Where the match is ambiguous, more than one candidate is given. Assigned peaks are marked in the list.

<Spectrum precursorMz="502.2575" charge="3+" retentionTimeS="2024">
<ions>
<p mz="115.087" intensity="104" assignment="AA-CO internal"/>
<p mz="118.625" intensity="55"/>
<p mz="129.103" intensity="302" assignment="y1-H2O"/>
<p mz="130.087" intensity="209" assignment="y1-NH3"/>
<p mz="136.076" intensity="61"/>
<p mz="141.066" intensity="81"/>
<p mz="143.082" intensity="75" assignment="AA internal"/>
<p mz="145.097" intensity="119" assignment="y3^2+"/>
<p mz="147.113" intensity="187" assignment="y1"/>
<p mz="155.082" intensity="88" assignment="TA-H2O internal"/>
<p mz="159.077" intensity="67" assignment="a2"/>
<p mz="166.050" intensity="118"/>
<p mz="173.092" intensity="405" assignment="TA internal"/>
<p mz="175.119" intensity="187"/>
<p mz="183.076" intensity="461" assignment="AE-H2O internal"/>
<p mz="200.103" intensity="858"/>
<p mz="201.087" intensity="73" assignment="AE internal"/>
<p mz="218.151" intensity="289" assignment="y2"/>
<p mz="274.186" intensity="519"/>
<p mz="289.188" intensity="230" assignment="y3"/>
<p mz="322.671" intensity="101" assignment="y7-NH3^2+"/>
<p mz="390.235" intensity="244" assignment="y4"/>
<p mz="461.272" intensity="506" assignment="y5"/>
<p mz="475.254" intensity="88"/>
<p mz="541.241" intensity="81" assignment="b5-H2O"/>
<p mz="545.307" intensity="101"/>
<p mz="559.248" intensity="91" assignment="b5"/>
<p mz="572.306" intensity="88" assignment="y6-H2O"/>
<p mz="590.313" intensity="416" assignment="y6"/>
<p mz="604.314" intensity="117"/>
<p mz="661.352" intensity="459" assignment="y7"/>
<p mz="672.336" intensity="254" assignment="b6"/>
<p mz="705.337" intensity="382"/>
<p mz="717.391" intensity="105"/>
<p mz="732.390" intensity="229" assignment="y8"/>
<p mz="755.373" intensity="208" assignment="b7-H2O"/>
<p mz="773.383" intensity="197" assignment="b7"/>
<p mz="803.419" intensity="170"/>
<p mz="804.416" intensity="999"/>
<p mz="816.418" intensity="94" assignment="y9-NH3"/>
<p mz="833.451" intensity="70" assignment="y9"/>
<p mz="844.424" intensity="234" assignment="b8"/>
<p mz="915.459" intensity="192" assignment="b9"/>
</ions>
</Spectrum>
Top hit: ADDRTLTAAEATAAK, probability 99%
Calculated monoisotopic mass: 1503.7529 Da
Cleavages seen: 10 of 14
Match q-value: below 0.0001
Order taken from the database: A1-T5

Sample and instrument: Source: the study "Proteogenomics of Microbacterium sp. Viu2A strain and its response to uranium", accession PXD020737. The material is from Microbacterium sp. Proteolytic enzyme: trypsin. Run on Q Exactive HF.